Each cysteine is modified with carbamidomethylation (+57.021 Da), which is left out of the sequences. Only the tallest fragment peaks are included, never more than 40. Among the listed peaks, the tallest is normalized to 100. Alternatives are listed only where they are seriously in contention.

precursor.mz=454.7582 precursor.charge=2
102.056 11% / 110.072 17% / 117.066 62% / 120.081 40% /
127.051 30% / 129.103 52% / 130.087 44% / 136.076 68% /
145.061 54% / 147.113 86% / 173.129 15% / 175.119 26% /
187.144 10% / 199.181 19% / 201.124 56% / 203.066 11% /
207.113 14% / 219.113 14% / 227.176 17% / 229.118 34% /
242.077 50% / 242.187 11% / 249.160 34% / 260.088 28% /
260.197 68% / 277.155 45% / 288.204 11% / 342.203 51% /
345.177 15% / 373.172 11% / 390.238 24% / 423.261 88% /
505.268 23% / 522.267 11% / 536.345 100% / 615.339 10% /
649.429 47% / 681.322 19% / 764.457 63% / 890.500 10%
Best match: GSDIIYLK 0.99
Modifications: none; Molecular formula: C42H69N9O13; Theoretical neutral mass: 907.5015 Da; Bond coverage: 6 of 7; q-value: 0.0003
Peak labels:
117.066	a2
127.051	b2-H2O
129.103	y1-H2O
130.087	y1-NH3
136.076	immonium Y
145.061	b2
147.113	y1
199.181	int II-CO
201.124	int DI-CO
203.066	int SD
227.176	int II
229.118	int DI
242.077	b3-H2O
242.187	y2-H2O
249.160	int IY-CO
260.088	b3
260.197	y2
277.155	int IY
342.203	int DII
345.177	a4
373.172	b4
390.238	int IIY
423.261	y3
505.268	int DIIY
536.345	y4
649.429	y5
764.457	y6

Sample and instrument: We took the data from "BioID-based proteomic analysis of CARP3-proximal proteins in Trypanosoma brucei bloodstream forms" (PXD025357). Material from Trypanosoma brucei was analysed. Sample details: material: cells; time: bloodstream form. Digestion enzyme: trypsin. What were the spectra measured on? Q Exactive. Fragments with a clear isotope pattern were recalculated as singly charged ions.